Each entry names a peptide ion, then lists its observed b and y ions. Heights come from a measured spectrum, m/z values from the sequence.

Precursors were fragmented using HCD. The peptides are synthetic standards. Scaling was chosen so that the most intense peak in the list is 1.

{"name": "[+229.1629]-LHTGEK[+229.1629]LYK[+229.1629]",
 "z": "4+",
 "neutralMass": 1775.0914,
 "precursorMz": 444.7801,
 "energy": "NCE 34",
 "peak_list": {"240.660": [0.42, "b2^2+"], "270.173": [0.04, "y2^2+"], "291.184": [0.19, "b3^2+"], "319.695": [0.15, "b4^2+"], "343.254": [0.56, "b1"], "375.566": [0.51, "b6^3+"], "376.276": [0.87, "y1"], "384.216": [0.24, "b5^2+"], "413.260": [0.16, "b7^3+"], "467.615": [0.05, "b8^3+"], "480.313": [0.52, "b2"], "505.344": [0.49, "y4^2+"], "539.339": [0.80, "y2"], "562.845": [0.13, "b6^2+"], "569.865": [0.28, "y5^2+"], "581.361": [0.02, "b3"], "598.376": [1.00, "y6^2+"], "619.387": [0.04, "b7^2+"], "648.900": [0.40, "y7^2+"], "652.423": [0.28, "y3"]}}

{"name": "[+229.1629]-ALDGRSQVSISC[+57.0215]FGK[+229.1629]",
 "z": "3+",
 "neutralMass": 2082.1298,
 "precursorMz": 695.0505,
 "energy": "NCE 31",
 "peak_list": {"301.207": [0.10, "b1"], "370.702": [0.02, "y4^2+"], "371.724": [0.07, "b5^2+"], "376.276": [0.24, "y1"], "414.291": [0.07, "b2"], "415.240": [0.05, "b6^2+"], "433.297": [0.22, "y2"], "479.269": [0.04, "b7^2+"], "528.804": [0.05, "b8^2+"], "529.318": [0.53, "b3"], "563.810": [0.02, "y8^2+"], "572.320": [0.09, "b9^2+"], "580.366": [0.13, "y3"], "628.862": [0.11, "b10^2+"], "740.396": [0.11, "y4"], "752.393": [0.08, "b12^2+"], "777.917": [1.00, "y12^2+"], "825.927": [0.05, "b13^2+"], "827.428": [0.26, "y5"], "835.430": [0.08, "y13^2+"], "854.438": [0.06, "b14^2+"], "891.972": [0.11, "y14^2+"], "940.512": [0.13, "y6"], "1027.544": [0.11, "y7"], "1126.613": [0.07, "y8"], "1254.671": [0.02, "y9"], "1256.716": [0.02, "b10"], "1341.703": [0.05, "y10"]}}

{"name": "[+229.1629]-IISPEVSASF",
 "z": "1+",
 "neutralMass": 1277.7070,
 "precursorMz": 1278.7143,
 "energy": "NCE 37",
 "peak_list": {"253.118": [0.02, "y2"], "343.254": [1.00, "b1"], "456.338": [0.66, "b2"], "543.370": [0.56, "b3"], "640.423": [0.01, "b4"], "736.351": [0.02, "y7"], "769.466": [0.41, "b5"], "868.534": [0.11, "b6"], "955.566": [0.09, "b7"], "1026.603": [0.03, "b8"], "1113.635": [0.01, "b9"]}}

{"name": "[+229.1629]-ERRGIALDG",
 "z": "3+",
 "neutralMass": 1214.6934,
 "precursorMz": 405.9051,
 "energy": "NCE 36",
 "peak_list": {"191.066": [0.29, "y2"], "336.211": [0.07, "b3^2+"], "364.722": [0.35, "b4^2+"], "421.264": [0.78, "b5^2+"], "456.782": [1.00, "b6^2+"], "513.325": [0.14, "b7^2+"], "515.314": [0.07, "b2"], "570.838": [0.07, "b8^2+"], "841.521": [0.05, "b5"], "912.558": [0.08, "b6"]}}

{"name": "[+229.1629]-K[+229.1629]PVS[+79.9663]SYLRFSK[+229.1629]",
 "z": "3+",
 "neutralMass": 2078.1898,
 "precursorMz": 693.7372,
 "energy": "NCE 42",
 "peak_list": {"294.218": [0.19, "b1^2+"], "342.744": [0.02, "b2^2+"], "376.276": [0.46, "y1"], "383.742": [0.09, "y4^2+"], "392.278": [0.07, "b3^2+"], "440.284": [0.10, "y5^2+"], "463.308": [0.40, "y2"], "521.816": [0.06, "y6^2+"], "565.332": [0.18, "y7^2+"], "587.428": [1.00, "b1"], "610.376": [0.61, "y3"], "735.418": [0.04, "b8^2+"], "783.549": [0.02, "b3"], "1042.625": [0.02, "y6"]}}

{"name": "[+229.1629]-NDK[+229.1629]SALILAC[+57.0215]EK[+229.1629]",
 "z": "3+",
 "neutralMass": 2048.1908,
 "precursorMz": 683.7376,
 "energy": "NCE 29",
 "peak_list": {"333.178": [0.04, "y3^2+"], "344.213": [0.06, "b1"], "376.276": [0.35, "y1"], "408.753": [0.06, "b3^2+"], "452.269": [0.13, "b4^2+"], "459.240": [0.22, "b2"], "487.787": [0.67, "b5^2+"], "505.318": [0.23, "y2"], "544.329": [1.00, "b6^2+"], "600.871": [0.66, "b7^2+"], "657.413": [0.36, "b8^2+"], "665.349": [0.37, "y3"], "692.932": [0.14, "b9^2+"], "736.386": [0.55, "y4"], "772.947": [0.04, "b10^2+"], "795.986": [0.08, "y10^2+"], "837.468": [0.03, "b11^2+"], "849.470": [0.41, "y5"], "903.530": [0.06, "b4"], "962.554": [0.15, "y6"], "974.567": [0.09, "b5"], "1075.638": [0.05, "y7"], "1087.651": [0.12, "b6"], "1146.675": [0.03, "y8"], "1200.735": [0.09, "b7"], "1233.707": [0.03, "y9"], "1313.819": [0.04, "b8"], "1384.856": [0.03, "b9"]}}

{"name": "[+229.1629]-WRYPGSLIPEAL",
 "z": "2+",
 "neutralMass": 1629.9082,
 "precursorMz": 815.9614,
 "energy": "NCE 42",
 "peak_list": {"132.102": [0.41, "y1"], "203.139": [0.20, "y2"], "332.182": [0.08, "y3"], "416.250": [0.16, "b1"], "429.234": [0.37, "y4"], "488.764": [1.00, "b6^2+"], "545.306": [0.75, "b7^2+"], "572.351": [0.42, "b2"], "601.848": [0.32, "b8^2+"], "650.374": [0.07, "b9^2+"], "714.896": [0.13, "b10^2+"], "735.414": [0.16, "b3"], "889.488": [0.06, "b5"], "976.520": [0.51, "b6"], "1059.572": [0.09, "y10"], "1089.604": [0.75, "b7"], "1202.688": [0.18, "b8"], "1215.673": [0.04, "y11"]}}

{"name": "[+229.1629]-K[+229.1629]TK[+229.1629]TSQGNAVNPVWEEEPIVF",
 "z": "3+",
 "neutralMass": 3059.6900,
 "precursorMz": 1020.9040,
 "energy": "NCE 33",
 "peak_list": {"166.086": [0.04, "y1"], "265.155": [0.19, "y2"], "475.292": [0.24, "y4"], "523.370": [0.01, "b3^2+"], "573.894": [0.01, "b4^2+"], "587.428": [0.03, "b1"], "604.334": [0.01, "y5"], "681.440": [0.04, "b6^2+"], "709.950": [0.02, "b7^2+"], "766.972": [0.10, "b8^2+"], "802.490": [0.21, "b9^2+"], "852.025": [0.38, "b10^2+"], "909.046": [1.00, "b11^2+"], "957.572": [0.12, "b12^2+"], "1007.107": [0.61, "b13^2+"], "1100.146": [0.10, "b14^2+"], "1164.668": [0.09, "b15^2+"], "1229.189": [0.08, "b16^2+"], "1293.710": [0.14, "b17^2+"]}}

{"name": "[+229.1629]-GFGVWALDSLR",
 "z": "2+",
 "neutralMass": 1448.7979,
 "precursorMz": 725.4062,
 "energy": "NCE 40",
 "peak_list": {"175.119": [1.00, "y1"], "287.192": [0.23, "b1"], "288.203": [0.12, "y2"], "375.235": [0.76, "y3"], "434.260": [0.14, "b2"], "490.262": [0.08, "y4"], "491.282": [0.24, "b3"], "590.350": [0.39, "b4"], "674.383": [0.06, "y6"], "776.429": [0.13, "b5"], "847.466": [0.18, "b6"], "860.462": [0.04, "y7"], "1075.577": [0.05, "b8"], "1163.621": [0.04, "y10"]}}

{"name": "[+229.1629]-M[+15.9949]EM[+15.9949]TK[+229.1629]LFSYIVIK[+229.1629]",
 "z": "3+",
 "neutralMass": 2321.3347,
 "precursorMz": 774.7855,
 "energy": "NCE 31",
 "peak_list": {"376.276": [0.75, "y1"], "377.206": [0.12, "b1"], "489.360": [0.83, "y2"], "506.248": [0.10, "b2"], "556.298": [0.20, "b5^2+"], "588.428": [1.00, "y3"], "612.840": [0.28, "b6^2+"], "686.374": [0.55, "b7^2+"], "701.512": [0.64, "y4"], "729.891": [0.42, "b8^2+"], "785.013": [0.55, "y9^2+"], "811.422": [0.54, "b9^2+"], "835.536": [0.17, "y10^2+"], "864.576": [0.42, "y5"], "867.964": [0.61, "b10^2+"], "909.054": [0.13, "y11^2+"], "917.498": [0.43, "b11^2+"], "951.608": [0.54, "y6"], "973.576": [0.20, "y12^2+"], "974.040": [0.35, "b12^2+"], "1098.676": [0.36, "y7"], "1211.760": [0.19, "y8"]}}

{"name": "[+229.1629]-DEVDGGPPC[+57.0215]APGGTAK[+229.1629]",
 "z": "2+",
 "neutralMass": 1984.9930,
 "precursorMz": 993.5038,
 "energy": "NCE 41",
 "peak_list": {"345.197": [0.60, "b1"], "376.276": [0.43, "y1"], "447.313": [0.24, "y2"], "474.240": [0.82, "b2"], "544.292": [0.02, "y9^2+"], "548.361": [0.11, "y3"], "573.308": [0.25, "b3"], "592.818": [0.06, "y10^2+"], "605.382": [0.13, "y4"], "662.403": [0.14, "y5"], "688.335": [0.83, "b4"], "745.357": [0.34, "b5"], "759.456": [1.00, "y6"], "802.378": [0.63, "b6"], "830.493": [0.19, "y7"], "899.431": [0.15, "b7"], "990.524": [0.06, "y8"], "996.484": [0.01, "b8"], "1087.577": [0.11, "y9"], "1156.514": [0.10, "b9"], "1184.630": [0.10, "y10"], "1227.551": [0.05, "b10"], "1241.651": [0.02, "y11"], "1298.672": [0.04, "y12"]}}